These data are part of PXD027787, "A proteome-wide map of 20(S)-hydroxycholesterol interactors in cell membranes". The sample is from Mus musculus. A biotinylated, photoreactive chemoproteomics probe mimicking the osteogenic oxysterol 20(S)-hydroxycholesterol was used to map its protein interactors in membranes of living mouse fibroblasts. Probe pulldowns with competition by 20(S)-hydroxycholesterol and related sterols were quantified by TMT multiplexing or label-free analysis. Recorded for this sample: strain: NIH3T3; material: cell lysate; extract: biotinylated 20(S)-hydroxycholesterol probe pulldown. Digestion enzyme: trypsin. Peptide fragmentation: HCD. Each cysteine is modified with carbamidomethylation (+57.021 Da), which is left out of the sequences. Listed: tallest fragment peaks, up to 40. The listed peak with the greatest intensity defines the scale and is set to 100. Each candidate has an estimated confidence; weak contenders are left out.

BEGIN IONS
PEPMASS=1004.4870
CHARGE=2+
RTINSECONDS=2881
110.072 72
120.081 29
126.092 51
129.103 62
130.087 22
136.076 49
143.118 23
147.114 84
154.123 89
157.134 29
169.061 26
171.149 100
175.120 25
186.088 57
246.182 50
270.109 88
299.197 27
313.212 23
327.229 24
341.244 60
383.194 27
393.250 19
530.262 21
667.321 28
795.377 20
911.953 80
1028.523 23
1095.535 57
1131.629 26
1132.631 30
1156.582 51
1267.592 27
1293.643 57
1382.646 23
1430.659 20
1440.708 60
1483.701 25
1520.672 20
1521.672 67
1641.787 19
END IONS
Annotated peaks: [(147.11, "y1"), (246.18, "y2"), (393.25, "y3"), (1028.52, "y8"), (1156.58, "y9"), (1293.64, "y10"), (1440.71, "y11"), (911.95, "y15²⁺"), (186.09, "b2"), (1267.59, "b11"), (129.10, "y1-H2O"), (130.09, "y1-NH3"), (169.06, "b2-NH3"), (270.11, "int(PGD)"), (383.19, "int(PGDI)"), (530.26, "int(PGDIF)"), (667.32, "int(PGDIFH)"), (110.07, "immonium H"), (120.08, "immonium F"), (136.08, "immonium Y")]
Likeliest peptide: GQPGDIFHQTWANYFVK
Assignment confidence: high, 99%
Alternative assignments: none close
Modifications: none | Calculated monoisotopic mass: 2006.9639 Da | Precursor mass error: -2.2 ppm | Backbone bonds with an ion: 9 of 16 | From protein: Lysosomal acid glucosylceramidase (Gba1, P17439) | Residues: 218-234 | Species: Mus musculus